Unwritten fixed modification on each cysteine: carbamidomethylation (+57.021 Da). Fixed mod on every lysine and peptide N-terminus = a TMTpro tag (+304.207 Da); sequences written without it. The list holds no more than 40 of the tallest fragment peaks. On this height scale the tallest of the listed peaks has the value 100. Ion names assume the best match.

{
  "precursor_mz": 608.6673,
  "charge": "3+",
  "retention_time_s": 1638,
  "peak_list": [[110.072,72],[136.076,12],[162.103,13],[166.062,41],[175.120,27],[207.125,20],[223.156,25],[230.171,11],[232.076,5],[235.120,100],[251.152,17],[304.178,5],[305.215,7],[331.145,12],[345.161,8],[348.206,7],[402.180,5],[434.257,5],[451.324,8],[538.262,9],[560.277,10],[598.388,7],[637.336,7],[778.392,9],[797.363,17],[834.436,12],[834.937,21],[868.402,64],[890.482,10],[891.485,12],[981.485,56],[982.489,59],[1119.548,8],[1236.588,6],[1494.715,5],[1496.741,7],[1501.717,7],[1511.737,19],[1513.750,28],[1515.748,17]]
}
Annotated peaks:
immonium Y	136.076
cleaved tag	305.215
b1	434.257
y1	451.324
y2	598.388
b4	778.392
y4	890.482
What it could be:
1. EQTDRYEFK (0.90)
Modified residues: only the fixed ones
Mass error: +4.9 ppm
Organism: Mus musculus
Measured neutral mass: 1822.980 Da
Order not shown by the fragments: Q2-D4, Y6-E7

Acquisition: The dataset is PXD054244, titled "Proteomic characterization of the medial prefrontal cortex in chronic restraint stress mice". Species of origin: Mus musculus. Conditions of this sample: material: medial prefrontal cortex. Proteins were proteolysed with trypsin. Note that the instrument was Orbitrap Fusion Lumos.